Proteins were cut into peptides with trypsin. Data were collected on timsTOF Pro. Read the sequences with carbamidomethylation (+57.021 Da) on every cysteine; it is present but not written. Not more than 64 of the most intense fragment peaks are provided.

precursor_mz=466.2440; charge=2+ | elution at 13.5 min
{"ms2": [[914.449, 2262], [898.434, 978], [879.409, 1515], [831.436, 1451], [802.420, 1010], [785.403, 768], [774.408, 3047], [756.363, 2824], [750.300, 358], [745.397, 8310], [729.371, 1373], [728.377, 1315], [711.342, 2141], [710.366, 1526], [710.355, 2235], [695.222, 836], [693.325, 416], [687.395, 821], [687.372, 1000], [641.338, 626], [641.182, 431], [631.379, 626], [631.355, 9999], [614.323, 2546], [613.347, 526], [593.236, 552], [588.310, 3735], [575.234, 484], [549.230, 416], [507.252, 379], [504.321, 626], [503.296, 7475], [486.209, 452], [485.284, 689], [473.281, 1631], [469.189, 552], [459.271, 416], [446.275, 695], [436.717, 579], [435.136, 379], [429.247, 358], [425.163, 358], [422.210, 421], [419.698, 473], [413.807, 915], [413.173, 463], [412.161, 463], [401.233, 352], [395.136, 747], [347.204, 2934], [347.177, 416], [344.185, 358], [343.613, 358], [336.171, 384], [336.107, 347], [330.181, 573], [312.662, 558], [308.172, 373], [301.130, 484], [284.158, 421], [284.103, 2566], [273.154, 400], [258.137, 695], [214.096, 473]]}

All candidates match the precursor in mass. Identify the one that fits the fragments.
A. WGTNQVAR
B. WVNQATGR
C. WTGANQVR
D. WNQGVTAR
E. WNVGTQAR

Option D.

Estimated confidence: almost certain, 99%
Matched peaks: y6 631.355, y7 745.397, y5 503.296, y3 347.204, b2-NH3 284.103, y6-NH3 614.323, y7-NH3 728.377, y4 446.275, y5-H2O 485.284, y3-NH3 330.181, b4-NH3 469.189, y6-H2O 613.347, b2 301.130, b3-NH3 412.161, b4 486.209, y4-NH3 429.247